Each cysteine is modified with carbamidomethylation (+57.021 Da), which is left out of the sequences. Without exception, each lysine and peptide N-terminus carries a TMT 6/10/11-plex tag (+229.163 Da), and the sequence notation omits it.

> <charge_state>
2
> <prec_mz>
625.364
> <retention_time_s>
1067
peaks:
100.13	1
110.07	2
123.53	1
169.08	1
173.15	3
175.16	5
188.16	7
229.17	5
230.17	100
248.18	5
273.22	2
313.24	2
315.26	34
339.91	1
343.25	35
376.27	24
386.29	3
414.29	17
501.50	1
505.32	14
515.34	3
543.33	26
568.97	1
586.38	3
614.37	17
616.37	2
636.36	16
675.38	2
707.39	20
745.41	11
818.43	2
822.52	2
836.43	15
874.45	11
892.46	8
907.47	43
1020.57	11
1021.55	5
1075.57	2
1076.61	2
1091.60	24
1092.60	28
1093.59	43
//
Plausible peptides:
1) IAEAMEK, 50%
2) LAEAMEK, 50%
Measured neutral mass: 1248.713 Da
Assignments, taking the likeliest candidate: tag ion 230.17 | y6 907.47 | b1 343.25 | a1 315.26 | b3 543.33 | y1 376.27 | y4 707.39 | b2 414.29 | b4 614.37 | y3 636.36 | y5 836.43 | y2 505.32 | b5 745.41 | b6 874.45 | a4 586.38 | a2 386.29 | a3 515.34 | y5-H2O 818.43

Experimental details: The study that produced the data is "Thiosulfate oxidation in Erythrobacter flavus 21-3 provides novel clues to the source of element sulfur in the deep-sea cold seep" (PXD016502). This sample is of Qipengyuania flava origin. The study asks how the cold-seep bacterium Erythrobacter flavus 21-3, which lacks the Sox complex, oxidises thiosulfate and makes zero-valent sulfur. TMT proteomics compared cells grown in 2216E medium with or without 40 mM thiosulfate, harvested at 18 h and 36 h, in three biological replicates. Candidate genes were then tested with knockout mutants. The sample: strain: 21-3; genome: CP032228; material: cells; genotype: wild type; medium: 2216E marine broth in artificial seawater. Protease for the digest: trypsin. Precursors were fragmented using HCD; instrument: Q Exactive Plus.